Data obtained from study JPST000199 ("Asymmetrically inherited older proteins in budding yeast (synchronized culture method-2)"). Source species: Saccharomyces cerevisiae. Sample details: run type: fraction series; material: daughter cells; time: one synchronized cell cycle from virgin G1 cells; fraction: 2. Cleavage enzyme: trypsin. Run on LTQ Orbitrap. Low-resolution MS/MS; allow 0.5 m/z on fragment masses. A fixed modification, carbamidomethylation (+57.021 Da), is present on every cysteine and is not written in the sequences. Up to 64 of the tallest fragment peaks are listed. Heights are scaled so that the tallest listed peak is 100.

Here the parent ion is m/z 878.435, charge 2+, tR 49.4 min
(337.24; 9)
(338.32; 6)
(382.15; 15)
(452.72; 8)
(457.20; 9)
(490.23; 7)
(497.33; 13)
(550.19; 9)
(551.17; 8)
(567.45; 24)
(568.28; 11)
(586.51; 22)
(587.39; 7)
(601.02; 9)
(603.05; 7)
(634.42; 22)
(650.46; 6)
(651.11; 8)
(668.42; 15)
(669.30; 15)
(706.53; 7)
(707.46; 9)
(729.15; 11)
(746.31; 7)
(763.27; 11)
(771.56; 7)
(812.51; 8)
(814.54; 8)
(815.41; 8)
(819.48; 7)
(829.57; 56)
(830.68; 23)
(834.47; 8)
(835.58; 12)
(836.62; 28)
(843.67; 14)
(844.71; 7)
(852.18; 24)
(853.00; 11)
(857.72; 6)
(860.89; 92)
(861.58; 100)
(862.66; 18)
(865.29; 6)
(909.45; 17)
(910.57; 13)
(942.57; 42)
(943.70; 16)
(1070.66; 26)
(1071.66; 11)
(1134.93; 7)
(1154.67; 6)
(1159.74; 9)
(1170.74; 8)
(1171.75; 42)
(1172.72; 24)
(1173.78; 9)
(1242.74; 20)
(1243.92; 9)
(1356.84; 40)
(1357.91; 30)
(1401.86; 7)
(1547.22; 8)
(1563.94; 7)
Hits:
1. ENGVNATQINEELYR[Label:13C(6)] - firm, 99%
Calculated mass: 1754.8531 Da
Bonds covered: 7 of 14
From protein: Myosin-2 (MYO2, P19524)
Location: 1148-1162
Assigned peaks: 497.33: b5-17; 567.45: b6-18; 586.51: y4; 587.39: y4 13C; 668.42: b7-18; 812.51: y6-17; 814.54: b8; 829.57: y6; 830.68: y6 13C; 942.57: y7; 943.70: y7 13C; 1070.66: y8; 1071.66: y8 13C; 1154.67: y9-17; 1170.74: b11; 1171.75: y9; 1172.72: y9 13C; 1242.74: y10; 1243.92: y10 13C; 1356.84: y11; 1357.91: y11 13C